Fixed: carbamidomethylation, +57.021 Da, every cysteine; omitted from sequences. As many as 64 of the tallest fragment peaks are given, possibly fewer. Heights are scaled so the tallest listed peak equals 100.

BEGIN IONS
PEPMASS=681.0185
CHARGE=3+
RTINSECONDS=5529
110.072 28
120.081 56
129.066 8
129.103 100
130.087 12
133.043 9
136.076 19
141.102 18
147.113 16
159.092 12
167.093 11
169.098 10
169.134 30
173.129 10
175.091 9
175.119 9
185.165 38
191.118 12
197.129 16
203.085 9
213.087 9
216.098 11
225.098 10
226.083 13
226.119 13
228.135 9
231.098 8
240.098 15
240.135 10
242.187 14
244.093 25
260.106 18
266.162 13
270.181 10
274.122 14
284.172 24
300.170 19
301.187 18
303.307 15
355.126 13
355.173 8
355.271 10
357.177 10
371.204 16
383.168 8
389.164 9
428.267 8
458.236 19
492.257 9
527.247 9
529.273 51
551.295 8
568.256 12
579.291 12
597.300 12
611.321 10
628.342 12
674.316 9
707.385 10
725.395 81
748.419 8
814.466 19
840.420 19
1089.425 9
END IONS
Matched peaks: 147.113 = y(1) +K, 284.172 = y(2) +H, 371.204 = y(3) +S, 458.236 = y(4) +S, 529.273 = y(5) +A, 628.342 = y(6) +V, 725.395 = y(7) +P, 840.420 = y(8) +D, 242.187 = b(2) +LK, 355.271 = b(3) +L, 814.466 = b(7), 129.103 = y(1)-H2O, 130.087 = y(1)-NH3, 266.162 = y(2)-H2O, 611.321 = y(6)-NH3, 707.385 = y(7)-H2O, 169.134 = b(3)-H2O 2+, 274.122 = int MAA, 383.168 = int ASSH, 389.164 = int WMA, 428.267 = int KLW, 579.291 = int PVASSH, 110.072 = immonium H, 159.092 = immonium W
ID: LKLWMAAMQQDPVASSHK - firm, 99%
Formula: C90H145N25O25S2
Calculated mass: 2040.0285 Da
Mass error: +2.5 ppm
Intensity explained: 50%
Backbone bonds with an ion: 11 of 17
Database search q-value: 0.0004
Protein: Glutathione S-transferase omega-1 (Gsto1, O09131)
Species: Mus musculus
Measured neutral mass: 2040.034 Da

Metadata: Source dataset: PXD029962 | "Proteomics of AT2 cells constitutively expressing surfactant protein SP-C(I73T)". The sample analysed here came from Mus musculus. Proteomic comparison of isolated lung alveolar type 2 cells from postnatal day 21 mice. Mice carry the surfactant protein C I73T knock-in mutation, with or without AT2-specific Emc3 deletion, and are compared with controls. The aim is to see how Emc3 loss changes the proteome altered by the mutation. Recorded for this sample: strain: C57BL/6J; material: isolated lung alveolar type 2 cells; genotype: wild type (WT/CreERT). Enzymatic digestion was performed using trypsin. Instrument and fragmentation method: Q Exactive HF, HCD.